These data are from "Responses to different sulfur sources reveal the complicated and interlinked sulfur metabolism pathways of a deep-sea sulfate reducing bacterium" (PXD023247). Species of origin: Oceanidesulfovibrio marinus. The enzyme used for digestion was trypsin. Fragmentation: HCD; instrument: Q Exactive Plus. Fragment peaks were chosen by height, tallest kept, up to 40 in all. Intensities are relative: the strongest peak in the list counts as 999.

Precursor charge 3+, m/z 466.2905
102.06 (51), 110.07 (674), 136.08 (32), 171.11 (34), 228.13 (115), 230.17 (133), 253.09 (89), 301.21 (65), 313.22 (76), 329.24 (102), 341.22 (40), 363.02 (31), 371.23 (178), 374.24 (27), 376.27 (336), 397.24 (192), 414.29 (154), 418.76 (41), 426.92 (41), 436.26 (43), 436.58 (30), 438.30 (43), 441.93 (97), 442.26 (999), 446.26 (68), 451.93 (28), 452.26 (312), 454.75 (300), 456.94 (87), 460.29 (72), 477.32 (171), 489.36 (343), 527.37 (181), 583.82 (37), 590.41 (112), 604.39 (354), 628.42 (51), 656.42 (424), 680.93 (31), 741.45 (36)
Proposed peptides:
1. (tmt)-AILEHDLK(tmt) (high, 99%)
PTMs: a TMT 6/10/11-plex tag on the N-terminus and a TMT 6/10/11-plex tag on K8; Molecular formula: C58[13C]8H111N13[15N]2O17; Precursor error: +0.4 ppm; Explained intensity: 58%; Bonds covered: 7 of 7; Protein match: Selenide, water dikinase (selD, A0A6P1ZGE6); Location: 217-224; Species: Oceanidesulfovibrio marinus; Stretches of unproven order: none
Fragment annotation: 102.06 is imm E, 110.07 is imm H, 230.17 is intact tag, 253.09 is HD internal, 301.21 is b1, 371.23 is y4^2, 376.27 is y1, 397.24 is b5^2, 414.29 is b2, 454.75 is b6^2, 460.29 is precursor-18^3, 489.36 is y2, 527.37 is b3, 604.39 is y3, 628.42 is a4, 656.42 is b4, 741.45 is y4